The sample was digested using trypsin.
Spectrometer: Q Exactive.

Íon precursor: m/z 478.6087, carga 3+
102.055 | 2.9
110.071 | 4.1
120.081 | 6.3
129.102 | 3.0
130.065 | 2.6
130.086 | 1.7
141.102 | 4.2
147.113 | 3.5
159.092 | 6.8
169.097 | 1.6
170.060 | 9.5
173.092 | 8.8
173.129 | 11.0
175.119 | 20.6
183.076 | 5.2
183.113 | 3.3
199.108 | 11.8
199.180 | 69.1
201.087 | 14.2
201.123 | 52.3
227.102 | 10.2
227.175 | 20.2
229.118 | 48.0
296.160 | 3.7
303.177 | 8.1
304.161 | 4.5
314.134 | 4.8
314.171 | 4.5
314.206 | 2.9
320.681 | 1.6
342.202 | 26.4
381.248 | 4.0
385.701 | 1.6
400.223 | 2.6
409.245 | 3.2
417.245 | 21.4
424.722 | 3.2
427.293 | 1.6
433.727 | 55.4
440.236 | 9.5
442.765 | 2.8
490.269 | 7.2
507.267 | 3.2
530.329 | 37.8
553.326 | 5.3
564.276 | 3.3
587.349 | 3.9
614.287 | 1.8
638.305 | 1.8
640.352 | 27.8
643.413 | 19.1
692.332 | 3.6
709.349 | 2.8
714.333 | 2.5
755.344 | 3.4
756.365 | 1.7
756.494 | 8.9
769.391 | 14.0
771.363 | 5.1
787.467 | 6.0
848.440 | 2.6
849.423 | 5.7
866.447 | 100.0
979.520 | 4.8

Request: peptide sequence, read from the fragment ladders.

The 3+ precursor at m/z 478.6087 corresponds to a neutral mass of 1432.804 Da.

Reading the y ions from the C-terminus, with water plus a proton (19.018) as the start:
y1 175.119: +156.101 = R
y2 303.177: +128.058 = Q
y3 440.236: +137.059 = H
y5 640.352: +200.116 = a gap (could be L/I + S, or T + V, in either order)
y6 769.391: +129.039 = E
y7 866.447: +97.056 = P
The last y ion falls 567.36 short of MH+, which corresponds to a gap, left open

Reading from the N-terminal end, the b series starts at a proton (1.007):
b2 227.175: +226.168 = a mass that would fit L/I + L/I
b3 342.202: +115.027 = D

The complement of y 866.447 lies 226.17 from b 342.202: a mass that would fit L/I + L/I

Reading, N- to C-terminus: <226.168>D<226.17>PE<200.116>HQR (unresolved stretches are given as masses).

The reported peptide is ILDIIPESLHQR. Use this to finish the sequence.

Gap 226.168 -> IL (226.168)
Gap 226.17 -> II (226.168)
Gap 200.116 -> SL (200.116)
The peptide's calculated mass is 1432.804 Da.

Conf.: very high
Annotated peaks: immonium E at 102.055 | immonium H at 110.071 | internal SL-CO at 173.129 | y1 at 175.119 | internal SL-H2O at 183.113 | internal PE-CO at 199.108 | a2 at 199.180 | internal SL at 201.123 | internal PE at 227.102 | b2 at 227.175 | internal LD at 229.118 | y2 at 303.177 | internal PES at 314.134 | a3 at 314.206 | y5++ at 320.681 | b3 at 342.202 | y7-H2O++ at 424.722 | y7++ at 433.727 | y3 at 440.236 | y8++ at 490.269 | internal PESLH at 564.276 | y5 at 640.352 | internal PESLHQ at 692.332 | y6 at 769.391 | y7-H2O at 848.440 | y7-NH3 at 849.423 | y7 at 866.447